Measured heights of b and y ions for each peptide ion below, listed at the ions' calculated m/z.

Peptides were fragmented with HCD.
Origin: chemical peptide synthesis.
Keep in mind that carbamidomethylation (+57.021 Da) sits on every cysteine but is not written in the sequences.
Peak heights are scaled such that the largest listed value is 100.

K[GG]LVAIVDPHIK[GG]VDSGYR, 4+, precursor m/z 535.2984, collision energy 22
175.119 3 y1
228.152 3 b3++
263.671 5 b4++
299.135 4 y5++
320.213 3 b5++
356.229 22 b2
369.747 4 b6++
395.204 7 y3
427.261 7 b7++
429.226 60 y10+++
455.298 19 b3
481.621 6 b11+++
482.236 17 y4
500.592 16 y12+++
514.644 4 b12+++
526.335 54 b4
538.286 11 y13+++
552.986 10 b13+++
561.965 11 y14+++
594.810 9 y9++
597.263 14 y5
639.419 57 b5
643.336 100 y10++
696.331 6 y6
700.849 56 y11++
750.384 93 y12++
806.926 21 y13++
842.444 38 y14++
853.514 28 b7

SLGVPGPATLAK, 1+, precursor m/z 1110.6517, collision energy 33
201.123 2 b2
258.145 5 b3
357.213 2 b4
432.282 5 y4
454.266 2 b5
600.372 14 y6
608.340 12 b7
657.393 3 y7
679.377 2 b8
754.446 100 y8
780.425 1 b9
853.514 3 y9
893.509 2 b10
910.536 5 y10
964.546 2 b11

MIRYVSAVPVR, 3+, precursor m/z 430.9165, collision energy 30
175.119 25 y1
186.124 16 y3++
201.120 3 b3++
235.658 2 y4++
245.132 1 b2
274.187 6 y2
371.240 100 y3
375.702 2 b6++
401.233 5 b3
470.309 12 y4
523.809 8 y9++
541.346 9 y5
580.351 11 y10++
628.378 13 y6
663.365 5 b5
750.397 7 b6
821.434 34 b7
920.502 2 b8

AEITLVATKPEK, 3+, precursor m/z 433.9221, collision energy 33
147.113 16 y1
201.087 85 b2
276.155 6 y2
301.679 3 y5++
314.171 3 b3
337.198 12 y6++
373.208 100 y3
386.732 25 y7++
415.219 4 b4
443.274 15 y8++
493.798 16 y9++
501.303 16 y4
550.340 4 y10++
602.351 25 y5
673.388 87 y6
772.456 65 y7
885.540 22 y8
986.588 12 y9